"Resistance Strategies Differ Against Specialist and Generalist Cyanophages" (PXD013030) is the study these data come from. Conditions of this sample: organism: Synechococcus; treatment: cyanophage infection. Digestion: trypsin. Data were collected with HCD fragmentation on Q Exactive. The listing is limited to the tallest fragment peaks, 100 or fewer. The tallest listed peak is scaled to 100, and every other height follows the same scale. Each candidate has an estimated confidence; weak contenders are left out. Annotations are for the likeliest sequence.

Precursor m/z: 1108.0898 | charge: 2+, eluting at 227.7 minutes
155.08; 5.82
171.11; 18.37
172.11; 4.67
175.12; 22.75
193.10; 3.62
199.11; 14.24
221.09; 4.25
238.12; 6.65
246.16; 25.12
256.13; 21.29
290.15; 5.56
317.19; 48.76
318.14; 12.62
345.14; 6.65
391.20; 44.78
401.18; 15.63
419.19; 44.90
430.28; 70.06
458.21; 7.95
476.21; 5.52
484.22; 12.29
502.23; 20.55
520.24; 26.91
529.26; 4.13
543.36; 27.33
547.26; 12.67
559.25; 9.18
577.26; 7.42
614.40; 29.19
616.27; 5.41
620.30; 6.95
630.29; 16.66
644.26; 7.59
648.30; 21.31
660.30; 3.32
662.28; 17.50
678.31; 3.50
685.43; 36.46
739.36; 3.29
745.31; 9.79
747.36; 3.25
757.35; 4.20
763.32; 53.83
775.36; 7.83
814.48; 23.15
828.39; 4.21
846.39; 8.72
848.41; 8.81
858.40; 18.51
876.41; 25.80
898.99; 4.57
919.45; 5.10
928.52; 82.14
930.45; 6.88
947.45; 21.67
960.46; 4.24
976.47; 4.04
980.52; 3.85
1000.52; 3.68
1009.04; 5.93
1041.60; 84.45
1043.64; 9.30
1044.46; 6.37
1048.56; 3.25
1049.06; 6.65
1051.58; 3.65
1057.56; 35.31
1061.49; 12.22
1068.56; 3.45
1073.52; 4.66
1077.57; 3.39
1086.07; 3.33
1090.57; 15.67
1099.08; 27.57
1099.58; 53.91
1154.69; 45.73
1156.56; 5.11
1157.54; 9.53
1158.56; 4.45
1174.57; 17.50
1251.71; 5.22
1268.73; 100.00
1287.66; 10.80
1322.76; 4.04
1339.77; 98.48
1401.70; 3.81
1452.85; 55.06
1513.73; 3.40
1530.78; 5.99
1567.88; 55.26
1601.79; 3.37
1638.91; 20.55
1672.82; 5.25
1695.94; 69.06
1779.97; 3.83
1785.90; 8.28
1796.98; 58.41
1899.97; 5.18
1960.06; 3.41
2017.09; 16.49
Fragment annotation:
* 175.12 = y1 +R
* 246.16 = y2 +A
* 317.19 = y3 +A
* 430.28 = y4 +L
* 543.36 = y5 +I
* 614.40 = y6 +A
* 685.43 = y7 +A
* 814.48 = y8 +E
* 928.52 = y9 +N
* 1041.60 = y10 +L
* 1154.69 = y11 +L
* 1268.73 = y12 +N
* 1339.77 = y13 +A
* 1452.85 = y14 +L
* 1567.88 = y15 +D
* 1638.91 = y16 +A
* 1695.94 = y17 +G
* 1796.98 = y18 +T
* 898.99 = y18²⁺
* 1960.06 = y19 +Y
* 980.52 = y19²⁺
* 1009.04 = y20²⁺ +G
* 1057.56 = y21²⁺ +P
* 199.11 = b2 +TP
* 256.13 = b3 +G
* 419.19 = b4 +Y
* 520.24 = b5 +T
* 577.26 = b6 +G
* 648.30 = b7 +A
* 763.32 = b8 +D
* 876.41 = b9 +L
* 947.45 = b10 +A
* 1061.49 = b11 +N
* 1174.57 = b12 +L
* 1287.66 = b13 +L
* 1401.70 = b14 +N
* 1601.79 = b16 +EA
* 1672.82 = b17 +A
* 1785.90 = b18 +I
* 1251.71 = y12-NH3
* 1779.97 = y18-NH3
* 1000.52 = y20-NH3²⁺
* 1048.56 = y21-H2O²⁺
* 1049.06 = y21-NH3²⁺
* 238.12 = b3-H2O
* 401.18 = b4-H2O
* 502.23 = b5-H2O
* 559.25 = b6-H2O
* 630.29 = b7-H2O
* 745.31 = b8-H2O
* 858.40 = b9-H2O
* 1044.46 = b11-NH3
* 1156.56 = b12-H2O
* 1157.54 = b12-NH3
* 171.11 = a2
* 391.20 = a4
* 620.30 = a7
* 848.41 = a9
* 919.45 = a10
* 1099.08 = p-H2O²⁺
* 1099.58 = p-NH3²⁺
* 155.08 = internal-PG
* 193.10 = internal-GY-CO
* 221.09 = internal-GY
* 318.14 = internal-PGY
* 345.14 = internal-TGAD
* 476.21 = internal-PGYTG
Candidates: {"TPGYTGADLANLLNEAAILAAR": "high"}
Monoisotopic mass: 2214.1644 Da | Cleavages seen: 21 of 21 | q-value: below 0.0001 | Neutral mass: 2214.165 Da